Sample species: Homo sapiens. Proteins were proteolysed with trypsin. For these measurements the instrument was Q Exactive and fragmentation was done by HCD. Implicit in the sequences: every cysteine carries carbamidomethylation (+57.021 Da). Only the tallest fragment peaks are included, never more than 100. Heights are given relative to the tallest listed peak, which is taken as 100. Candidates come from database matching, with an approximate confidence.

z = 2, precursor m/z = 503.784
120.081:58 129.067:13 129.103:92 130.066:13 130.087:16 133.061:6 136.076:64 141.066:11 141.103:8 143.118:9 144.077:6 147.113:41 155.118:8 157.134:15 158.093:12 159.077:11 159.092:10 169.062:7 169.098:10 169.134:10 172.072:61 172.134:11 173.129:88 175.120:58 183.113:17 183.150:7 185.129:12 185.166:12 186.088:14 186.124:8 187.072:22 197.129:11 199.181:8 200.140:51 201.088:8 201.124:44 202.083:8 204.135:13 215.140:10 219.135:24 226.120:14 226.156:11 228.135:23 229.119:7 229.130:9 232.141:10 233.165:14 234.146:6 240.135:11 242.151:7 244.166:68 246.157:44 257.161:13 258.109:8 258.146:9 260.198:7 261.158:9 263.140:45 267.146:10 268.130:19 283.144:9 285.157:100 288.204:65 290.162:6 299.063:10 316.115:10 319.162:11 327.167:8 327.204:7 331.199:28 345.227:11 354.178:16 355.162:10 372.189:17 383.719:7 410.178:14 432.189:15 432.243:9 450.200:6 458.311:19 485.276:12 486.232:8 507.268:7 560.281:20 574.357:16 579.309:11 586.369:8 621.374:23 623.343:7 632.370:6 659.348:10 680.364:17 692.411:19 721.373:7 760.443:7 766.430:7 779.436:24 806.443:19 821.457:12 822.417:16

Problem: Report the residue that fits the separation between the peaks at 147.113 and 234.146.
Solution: Taking the difference yields 87.033, in agreement with serine (S), residue mass 87.032.

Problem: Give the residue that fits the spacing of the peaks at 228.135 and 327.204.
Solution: The spacing of 99.069 matches valine (V), whose residue mass is 99.068.

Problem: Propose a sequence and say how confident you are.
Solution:
* NLVTFTPSK	0.99

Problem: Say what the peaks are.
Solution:
  120.081 immonium F
  129.103 y1-H2O
  130.087 y1-NH3
  147.113 y1
  200.140 a2
  228.135 b2
  234.146 y2
  290.162 y5++
  327.204 b3
  331.199 y3
  432.243 y4
  659.348 b6-NH3
  680.364 y6
  779.436 y7

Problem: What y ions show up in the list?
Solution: y1, y2, y3, y4, y5, y6 and y7.

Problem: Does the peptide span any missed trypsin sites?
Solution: No.

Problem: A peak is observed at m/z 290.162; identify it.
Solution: At m/z 290.162: y5++, corresponding to the last 5 residues (FTPSK), charge 2+.

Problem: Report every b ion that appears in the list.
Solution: b2 and b3.